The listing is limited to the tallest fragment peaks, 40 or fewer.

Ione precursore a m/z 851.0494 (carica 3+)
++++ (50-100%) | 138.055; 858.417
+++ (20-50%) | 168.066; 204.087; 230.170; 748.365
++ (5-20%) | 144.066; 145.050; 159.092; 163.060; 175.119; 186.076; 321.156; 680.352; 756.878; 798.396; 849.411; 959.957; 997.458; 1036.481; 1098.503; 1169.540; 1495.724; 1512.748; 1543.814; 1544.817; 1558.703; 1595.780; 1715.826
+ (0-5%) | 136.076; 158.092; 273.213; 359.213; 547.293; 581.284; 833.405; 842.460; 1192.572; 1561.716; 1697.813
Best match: (+229.16)-N(+1038.38)ATGMEVGWYR
Est. probability: 90%
Also possible: none
Modified residues: a TMT 6/10/11-plex tag on the N-terminus and an N-glycan of composition HexNAc2Hex3Fuc1 on N1; Chemical formula: C104[13C]4H168N19[15N]O48S; Monoisotopic mass: 2550.1145 Da; Backbone bonds with an ion: 6 of 10; From protein: Myelin-oligodendrocyte glycoprotein (Mog, Q61885)
Matched peaks: 175.12 = y1, 581.28 = y4, 680.35 = y5, 997.46 = y8, 1098.50 = y9, 1169.54 = y10, 833.41 = b6, 158.09 = y1-NH3, 321.16 = y2-NH3, 138.06 = oxonium HexNAc fragment, 144.07 = oxonium HexNAc fragment, 168.07 = oxonium HexNAc-2H2O, 186.08 = oxonium HexNAc-H2O, 204.09 = oxonium HexNAc, 756.88 = Y0++, 858.42 = Y1++, 959.96 = Y2++, 1512.75 = Y0, 1715.83 = Y1, 136.08 = immonium Y, 159.09 = immonium W, 230.17 = cleaved tag

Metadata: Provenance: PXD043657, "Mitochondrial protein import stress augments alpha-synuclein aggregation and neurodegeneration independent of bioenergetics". The sample under study is from Mus musculus. enzyme=trypsin. For these measurements the instrument was Orbitrap Fusion Lumos.